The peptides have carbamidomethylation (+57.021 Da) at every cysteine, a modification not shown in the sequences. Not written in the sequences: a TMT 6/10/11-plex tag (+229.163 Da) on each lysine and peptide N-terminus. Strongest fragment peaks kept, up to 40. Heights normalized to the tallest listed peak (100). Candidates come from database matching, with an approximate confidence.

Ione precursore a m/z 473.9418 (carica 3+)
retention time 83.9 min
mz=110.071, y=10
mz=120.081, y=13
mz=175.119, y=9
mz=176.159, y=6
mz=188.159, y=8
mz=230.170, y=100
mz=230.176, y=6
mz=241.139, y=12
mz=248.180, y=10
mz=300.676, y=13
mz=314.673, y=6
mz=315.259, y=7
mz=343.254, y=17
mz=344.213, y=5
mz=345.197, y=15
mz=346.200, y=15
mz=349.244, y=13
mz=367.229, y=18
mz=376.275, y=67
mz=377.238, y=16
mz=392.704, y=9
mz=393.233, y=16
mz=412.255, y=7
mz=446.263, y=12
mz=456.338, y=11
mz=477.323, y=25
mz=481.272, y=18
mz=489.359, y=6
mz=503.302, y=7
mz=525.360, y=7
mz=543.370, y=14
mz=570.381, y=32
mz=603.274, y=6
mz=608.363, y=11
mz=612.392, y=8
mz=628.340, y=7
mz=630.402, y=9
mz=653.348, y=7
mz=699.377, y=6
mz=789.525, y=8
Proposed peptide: HNFAIMTK
Match confidence: 90%
Other contenders: -
Mods: only the fixed ones; Molecular formula: C59[13C]8H108N14[15N]2O15S; Theoretical neutral mass: 1418.8110 Da; Mass error: -5.2 ppm; Matched intensity: 50%; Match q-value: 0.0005; Neutral mass: 1418.804 Da; Order not shown by the fragments: none
Ions assigned:
y1	376.28
y2	477.32
y3	608.36
b1	367.23
b2	481.27
b2(2+)	241.14
b3	628.34
b3(2+)	314.67
b4	699.38
imm H	110.07
imm F	120.08
cleaved tag	230.17

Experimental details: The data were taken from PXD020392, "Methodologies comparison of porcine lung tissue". Species sampled: Sus scrofa domesticus. Sample conditions: material: lung tissue; tmt mix: control and hydrogen sulfide inhalation lung samples; fraction: fraction 4. The digesting enzyme was trypsin. Data were collected with HCD fragmentation on Orbitrap Fusion Lumos.